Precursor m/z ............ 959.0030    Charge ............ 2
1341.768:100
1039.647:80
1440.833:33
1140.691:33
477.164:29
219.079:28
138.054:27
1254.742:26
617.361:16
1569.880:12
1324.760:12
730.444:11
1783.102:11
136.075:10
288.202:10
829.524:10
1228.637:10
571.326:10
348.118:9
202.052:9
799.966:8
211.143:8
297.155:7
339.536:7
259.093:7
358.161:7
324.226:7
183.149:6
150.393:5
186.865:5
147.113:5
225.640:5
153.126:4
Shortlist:
- AM[+15.9949]EEVSNTPLVLTVELR: 0.99
Molecular formula: C82H141N21O29S; Monoisotopic mass: 1915.9925 Da; Bond coverage: 10 of 16; Source protein: Testis-expressed protein 2 (MEDL_28908, A0A8S3S7M4); Species: Mytilus edulis; Measured neutral mass: 1915.991 Da; Order not shown by the fragments: A1-M2, P9-V11, T13-E15, L16-R17
Identified fragments:
1341.768 → y12
1039.647 → y9
1440.833 → y13
1140.691 → y10
477.164 → b4
219.079 → b2
1254.742 → y11
617.361 → y5
1569.880 → y14
730.444 → y6
288.202 → y2
348.118 → b3
211.143 → int. PL
259.093 → int. EE
358.161 → int. EEV
183.149 → int. PL-CO

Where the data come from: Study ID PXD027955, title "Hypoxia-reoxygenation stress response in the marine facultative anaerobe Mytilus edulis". Taxonomy: Mytilus edulis. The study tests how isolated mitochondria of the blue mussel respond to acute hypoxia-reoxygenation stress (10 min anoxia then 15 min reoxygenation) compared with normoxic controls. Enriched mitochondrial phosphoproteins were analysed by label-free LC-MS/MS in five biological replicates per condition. The sample: material: digestive gland mitochondria; extract: phosphoprotein enrichment; treatment: normoxic control. Proteolysis: trypsin. Spectrometer: Q Exactive.